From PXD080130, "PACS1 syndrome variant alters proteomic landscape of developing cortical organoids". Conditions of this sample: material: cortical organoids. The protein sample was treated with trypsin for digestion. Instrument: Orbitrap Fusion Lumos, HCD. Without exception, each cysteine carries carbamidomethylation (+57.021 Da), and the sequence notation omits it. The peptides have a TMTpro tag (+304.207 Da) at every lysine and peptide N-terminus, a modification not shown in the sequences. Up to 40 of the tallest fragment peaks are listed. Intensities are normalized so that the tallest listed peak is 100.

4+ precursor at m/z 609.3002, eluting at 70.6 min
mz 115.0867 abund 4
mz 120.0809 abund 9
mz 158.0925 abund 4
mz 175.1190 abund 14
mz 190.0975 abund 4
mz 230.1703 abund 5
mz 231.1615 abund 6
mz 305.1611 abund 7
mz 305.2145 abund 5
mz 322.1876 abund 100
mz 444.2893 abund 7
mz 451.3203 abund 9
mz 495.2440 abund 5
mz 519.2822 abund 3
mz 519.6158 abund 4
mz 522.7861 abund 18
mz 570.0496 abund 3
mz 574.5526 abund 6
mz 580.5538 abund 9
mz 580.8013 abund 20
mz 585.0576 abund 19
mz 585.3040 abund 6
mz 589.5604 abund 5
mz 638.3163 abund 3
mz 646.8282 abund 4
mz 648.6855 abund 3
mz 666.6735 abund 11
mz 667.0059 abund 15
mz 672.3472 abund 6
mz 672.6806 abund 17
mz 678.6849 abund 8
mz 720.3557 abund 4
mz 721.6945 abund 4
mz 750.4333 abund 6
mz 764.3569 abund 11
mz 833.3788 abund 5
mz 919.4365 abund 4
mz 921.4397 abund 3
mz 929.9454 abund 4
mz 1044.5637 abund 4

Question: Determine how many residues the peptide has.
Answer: Number of residues: 16.

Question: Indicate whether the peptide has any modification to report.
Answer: Yes, it is modified: phosphorylation on S10.

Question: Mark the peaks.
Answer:
imm(F)	120.0809
y1-NH3+	158.0925
y1+	175.1190
b1++	231.1615
y2-NH3+	305.1611
cleaved tag	305.2145
y2+	322.1876
y8-H3PO4++	495.2440
b6++	522.7861
y10-H3PO4++	646.8282
y6+	764.3569
y7-H3PO4+	833.3788
b6+	1044.5637

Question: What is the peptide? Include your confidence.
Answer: RPLEEDFRRS(ph)PTEDFR, probability 0.98

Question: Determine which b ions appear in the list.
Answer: b1 and b6.